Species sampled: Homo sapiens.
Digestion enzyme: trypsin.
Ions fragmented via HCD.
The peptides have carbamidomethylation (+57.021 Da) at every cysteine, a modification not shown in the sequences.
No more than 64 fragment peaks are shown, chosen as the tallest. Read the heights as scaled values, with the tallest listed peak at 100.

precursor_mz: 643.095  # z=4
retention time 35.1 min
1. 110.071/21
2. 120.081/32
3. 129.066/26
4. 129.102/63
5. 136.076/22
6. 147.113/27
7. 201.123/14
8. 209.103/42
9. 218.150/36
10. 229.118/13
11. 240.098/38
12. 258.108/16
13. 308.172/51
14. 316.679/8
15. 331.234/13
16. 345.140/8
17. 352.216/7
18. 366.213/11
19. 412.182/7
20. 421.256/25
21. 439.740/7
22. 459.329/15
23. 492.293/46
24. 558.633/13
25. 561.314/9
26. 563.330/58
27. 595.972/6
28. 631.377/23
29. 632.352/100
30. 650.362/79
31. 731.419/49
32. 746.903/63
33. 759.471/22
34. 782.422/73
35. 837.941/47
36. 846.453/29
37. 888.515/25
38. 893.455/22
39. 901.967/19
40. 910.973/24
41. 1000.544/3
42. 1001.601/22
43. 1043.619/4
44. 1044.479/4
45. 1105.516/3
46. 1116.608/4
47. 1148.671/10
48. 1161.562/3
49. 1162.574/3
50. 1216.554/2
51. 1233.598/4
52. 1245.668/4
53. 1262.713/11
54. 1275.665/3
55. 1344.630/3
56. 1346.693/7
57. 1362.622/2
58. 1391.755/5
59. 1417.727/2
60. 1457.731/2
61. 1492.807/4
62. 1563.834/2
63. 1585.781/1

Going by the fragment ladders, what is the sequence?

Precursor record: m/z 643.095 | charge 4+ | neutral mass 2568.351 Da.

y ladder as read from the C-terminus, with water plus a proton (19.018) as the base:
y1 147.113: +128.095 = K
y2 218.150: +71.037 = A
y3 331.234: +113.084 = L/I
y4 459.329: +128.095 = K
y6 631.377: +172.048 = possibly D + G (order not shown)
y7 759.471: +128.094 = K
y8 888.515: +129.044 = E
y9 1001.601: +113.086 = L/I
y10 1148.671: +147.070 = F
y11 1262.713: +114.042 = N
y12 1391.755: +129.042 = E
y13 1492.807: +101.052 = T
y14 1563.834: +71.027 = A
From the last y ion to the intact peptide (MH+): 1005.52 = a gap that this step does not resolve

With a proton (1.007) as the starting point, the b ladder from the N-terminus reads:
b2 209.103: +208.096 = possibly A + H (order not shown)
b3 308.172: +99.069 = V
b4 421.256: +113.084 = L/I
b5 492.293: +71.037 = A
b6 563.330: +71.037 = A
b7 650.362: +87.032 = S

The complement of y 1563.834 lies 356.17 from b 650.362: a gap that this step does not resolve

What the steps support is <gap 208.096>VLAAS<gap 356.17>ATENFLEK<gap 172.048>KLAK; they leave the rest open. Any L could be I.

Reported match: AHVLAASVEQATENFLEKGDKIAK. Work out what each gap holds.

AH weighs 208.096, for the gap of 208.096.
VEQ weighs 356.170, for the gap of 356.17.
GD weighs 172.048, for the gap of 172.048.
The whole peptide comes to 2568.355 Da, against 2568.351 measured.

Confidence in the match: 99%
Interpreted peaks: 147.113 [y1]; 218.150 [y2]; 331.234 [y3]; 459.329 [y4]; 631.377 [y6]; 759.471 [y7]; 888.515 [y8]; 1001.601 [y9]; 1148.671 [y10]; 1262.713 [y11]; 1391.755 [y12]; 1492.807 [y13]; 746.903 [y13^2]; 1563.834 [y14]; 782.422 [y14^2]; 846.453 [y15^2]; 910.973 [y16^2]; 209.103 [b2]; 308.172 [b3]; 421.256 [b4]; 492.293 [b5]; 563.330 [b6]; 650.362 [b7]; 439.740 [b9^2]; 129.102 [y1-H2O]; 201.123 [y2-NH3]; 837.941 [y15-NH3^2]; 901.967 [y16-H2O^2]; 632.352 [b7-H2O]; 316.679 [b7-H2O^2]; 731.419 [b8-H2O]; 366.213 [b8-H2O^2]; 229.118 [int. VE]; 240.098 [int. EQ-H2O]; 258.108 [int. EQ]; 345.140 [int. TEN]; 110.071 [imm. H]; 120.081 [imm. F]